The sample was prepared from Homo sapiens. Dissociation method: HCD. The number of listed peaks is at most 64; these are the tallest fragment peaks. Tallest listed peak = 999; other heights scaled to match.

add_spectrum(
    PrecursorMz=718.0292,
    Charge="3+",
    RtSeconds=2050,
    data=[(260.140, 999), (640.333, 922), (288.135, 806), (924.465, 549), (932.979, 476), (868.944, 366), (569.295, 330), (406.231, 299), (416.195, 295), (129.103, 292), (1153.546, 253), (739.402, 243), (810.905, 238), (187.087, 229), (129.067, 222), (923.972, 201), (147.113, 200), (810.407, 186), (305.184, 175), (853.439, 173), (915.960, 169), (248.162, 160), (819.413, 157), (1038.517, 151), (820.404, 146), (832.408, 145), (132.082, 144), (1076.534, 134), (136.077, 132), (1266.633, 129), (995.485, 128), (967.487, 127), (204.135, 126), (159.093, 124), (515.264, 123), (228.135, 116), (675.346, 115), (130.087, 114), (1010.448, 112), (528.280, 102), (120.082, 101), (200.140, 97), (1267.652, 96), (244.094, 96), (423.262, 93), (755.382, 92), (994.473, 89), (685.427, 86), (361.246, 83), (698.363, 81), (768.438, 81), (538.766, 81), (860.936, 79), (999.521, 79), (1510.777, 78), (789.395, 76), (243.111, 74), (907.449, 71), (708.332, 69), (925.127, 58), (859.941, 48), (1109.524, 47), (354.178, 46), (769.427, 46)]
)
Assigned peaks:
147.113  y1 +K
204.135  y2 +G
305.184  y3 +T
406.231  y4 +T
569.295  y5 +Y
640.333  y6 +A
739.402  y7 +V
853.439  y8 +N
967.487  y9 +N
1038.517  y10 +A
1153.546  y11 +D
1266.633  y12 +I
755.382  y14^2 +DK
819.413  y15^2 +Q
868.944  y16^2 +V
932.979  y17^2 +Q
288.135  b2 +TW
416.195  b3 +Q
515.264  b4 +V
999.521  b8
129.103  y1-H2O
130.087  y1-NH3
810.407  y15-H2O^2
810.905  y15-NH3^2
859.941  y16-H2O^2
923.972  y17-H2O^2
994.473  b18-H2O^2
260.140  a2
1076.534  precursor^2
200.140  int(QV-CO)
228.135  int(QV)
244.094  int(QD)
136.077  immonium Y
159.093  immonium W
Putative peptide: TWQVQDKIDANNVAYTTGK [99%]
Modifications: none | Molecular formula: C94H146N26O32 | Bond coverage: 16 of 18 | Taxon: Homo sapiens | Precursor neutral mass: 2151.066 Da | Order not shown by the fragments: T1-W2, D6-K7